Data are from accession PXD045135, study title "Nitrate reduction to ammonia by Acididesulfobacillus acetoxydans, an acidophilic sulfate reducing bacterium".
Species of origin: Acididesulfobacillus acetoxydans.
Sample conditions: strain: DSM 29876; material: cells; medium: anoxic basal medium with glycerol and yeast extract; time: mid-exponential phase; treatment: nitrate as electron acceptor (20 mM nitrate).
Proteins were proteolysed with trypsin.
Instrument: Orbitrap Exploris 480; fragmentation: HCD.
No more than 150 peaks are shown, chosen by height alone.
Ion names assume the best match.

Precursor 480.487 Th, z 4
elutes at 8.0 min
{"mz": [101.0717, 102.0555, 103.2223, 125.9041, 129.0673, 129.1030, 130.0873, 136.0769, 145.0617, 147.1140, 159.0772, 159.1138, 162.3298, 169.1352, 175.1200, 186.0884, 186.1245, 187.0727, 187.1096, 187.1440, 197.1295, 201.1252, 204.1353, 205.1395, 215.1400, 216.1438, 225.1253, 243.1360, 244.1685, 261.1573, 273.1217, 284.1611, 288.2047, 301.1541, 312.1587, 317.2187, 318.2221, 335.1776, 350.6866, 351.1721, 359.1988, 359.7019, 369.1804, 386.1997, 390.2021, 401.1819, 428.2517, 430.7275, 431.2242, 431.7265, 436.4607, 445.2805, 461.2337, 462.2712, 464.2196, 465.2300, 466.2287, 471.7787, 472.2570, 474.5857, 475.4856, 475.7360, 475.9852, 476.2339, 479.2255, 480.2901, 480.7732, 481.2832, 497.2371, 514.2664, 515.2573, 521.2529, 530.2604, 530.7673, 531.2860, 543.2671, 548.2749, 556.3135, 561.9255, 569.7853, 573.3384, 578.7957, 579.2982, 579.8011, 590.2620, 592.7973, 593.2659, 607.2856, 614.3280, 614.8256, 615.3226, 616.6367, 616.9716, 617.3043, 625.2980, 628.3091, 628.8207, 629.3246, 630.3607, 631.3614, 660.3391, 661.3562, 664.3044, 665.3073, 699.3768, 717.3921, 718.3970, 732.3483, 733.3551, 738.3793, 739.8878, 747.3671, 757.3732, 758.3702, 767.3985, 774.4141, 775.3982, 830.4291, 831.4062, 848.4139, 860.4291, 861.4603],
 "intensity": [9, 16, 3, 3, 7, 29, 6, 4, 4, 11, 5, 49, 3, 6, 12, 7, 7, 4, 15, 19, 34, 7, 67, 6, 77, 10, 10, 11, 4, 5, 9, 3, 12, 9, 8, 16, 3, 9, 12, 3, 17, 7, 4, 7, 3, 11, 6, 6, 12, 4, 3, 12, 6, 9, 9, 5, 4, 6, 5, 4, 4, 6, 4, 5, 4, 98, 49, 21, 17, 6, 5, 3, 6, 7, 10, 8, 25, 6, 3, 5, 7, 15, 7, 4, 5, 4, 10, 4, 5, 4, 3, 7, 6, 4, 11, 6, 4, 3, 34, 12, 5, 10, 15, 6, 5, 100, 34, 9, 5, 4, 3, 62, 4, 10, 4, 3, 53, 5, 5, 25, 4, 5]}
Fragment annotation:
147.1140	y1
204.1353	y2
335.1776	y3
464.2196	y4
593.2659	y5
664.3044	y6
860.4291	y8
831.4062	y15²⁺
616.6367	y17³⁺
129.0673	b2
530.2604	b10²⁺
578.7957	b11²⁺
386.1997	b11³⁺
129.1030	y1-H2O
130.0873	y1-NH3
186.1245	y2-H2O
187.1096	y2-NH3
758.3702	y14-NH3²⁺
521.2529	b10-H2O²⁺
569.7853	b11-H2O²⁺
101.0717	a2
475.9852	precursor-H2O⁴⁺
102.0555	immonium E
205.1395	y2 M+1
476.2339	precursor-H2O⁴⁺ M+1
530.7673	b10²⁺ M+1
579.2982	b11²⁺ M+1
579.8011	b11²⁺ M+2
616.9716	y17³⁺ M+1
617.3043	y17³⁺ M+2
665.3073	y6 M+1
Candidates: {"AGEETGKRTEPVAEEMGK": "firm, 99%"}
Modified residues: none
Elemental formula: C78H131N23O31S
Intensity explained: 21%
Backbone bonds with an ion: 11 of 17
Species: Acididesulfobacillus acetoxydans
Order taken from the database: E4-E10
Probable second peptide in the scan: ELSGQQIGK, charge 2, m/z 480.26; its peaks: b2 243.1360, y3 317.2187, y4 445.2805, y5 573.3384, y6 630.3607, y7 717.3921